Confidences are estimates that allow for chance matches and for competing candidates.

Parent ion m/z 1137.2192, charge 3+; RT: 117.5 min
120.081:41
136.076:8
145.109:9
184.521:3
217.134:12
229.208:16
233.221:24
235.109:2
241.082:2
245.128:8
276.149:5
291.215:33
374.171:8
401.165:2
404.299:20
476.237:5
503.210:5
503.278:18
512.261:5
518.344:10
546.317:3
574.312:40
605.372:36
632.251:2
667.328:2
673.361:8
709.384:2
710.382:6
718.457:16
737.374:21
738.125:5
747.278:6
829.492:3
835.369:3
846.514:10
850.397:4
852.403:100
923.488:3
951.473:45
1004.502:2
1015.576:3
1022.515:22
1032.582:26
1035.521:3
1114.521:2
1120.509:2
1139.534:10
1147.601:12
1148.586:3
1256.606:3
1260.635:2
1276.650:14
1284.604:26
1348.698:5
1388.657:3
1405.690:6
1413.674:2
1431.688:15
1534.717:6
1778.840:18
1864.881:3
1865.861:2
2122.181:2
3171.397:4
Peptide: [iTRAQ4plex]-MLNAYDVADFFLSPFEEEDGEQISNLK[iTRAQ4plex]
Certainty: 0.99
Runners-up: nothing close
Modified residues: an iTRAQ 4-plex tag on the N-terminus and an iTRAQ 4-plex tag on K27
Formula: C148[13C]6H229N33[15N]2O50S
Calculated mass: 3408.6315 Da
Precursor error: +1.2 ppm
Share of listed intensity explained: 84%
Bonds covered: 21 of 26
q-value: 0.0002
Protein: DUF4065 domain-containing protein (E8M63_12625, A0A1D3IRT9)
Residues the ladder does not order: L2-N3, D9-F10, L12-S13, P14-F15, G20-E21
What each peak is: 120.081 (immonium F) | 136.076 (immonium Y) | 145.109 (tag ion) | 217.134 (internal-PF-CO) | 235.109 (internal-AY) | 245.128 (internal-PF) | 276.149 (b1) | 291.215 (y1) | 374.171 (internal-PFE) | 401.165 (internal-DVAD) | 404.299 (y2) | 503.210 (internal-PFEE) | 503.278 (b3) | 518.344 (y3) | 546.317 (a4) | 574.312 (b4) | 605.372 (y4) | 632.251 (internal-PFEEE) | 709.384 (a5) | 718.457 (y5) | 737.374 (b5) | 747.278 (internal-PFEEED) | 829.492 (y6-NH3) | 835.369 (b6-NH3) | 846.514 (y6) | 852.403 (b6) | 951.473 (b7) | 1004.502 (b8-H2O) | 1022.515 (b8) | 1032.582 (y8) | 1120.509 (b9-NH3) | 1147.601 (y9) | 1256.606 (a10) | 1276.650 (y10) | 1284.604 (b10) | 1388.657 (y11-NH3) | 1405.690 (y11) | 1413.674 (b11-H2O) | 1431.688 (b11) | 1534.717 (y12) | 1778.840 (y14)

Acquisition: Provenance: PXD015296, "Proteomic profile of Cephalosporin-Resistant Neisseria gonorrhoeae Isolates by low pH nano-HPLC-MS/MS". Biological source: Neisseria gonorrhoeae. Conditions of this sample: material: cells; medium: GC agar; time: 20 h growth; extract: whole-cell lysate, tryptic peptides; itraq channels: reference strain ATCC 49226 (114) and three cephalosporin-resistant clinical isolates (115, 116, 117). Digestion: trypsin. The spectra were recorded on Q Exactive.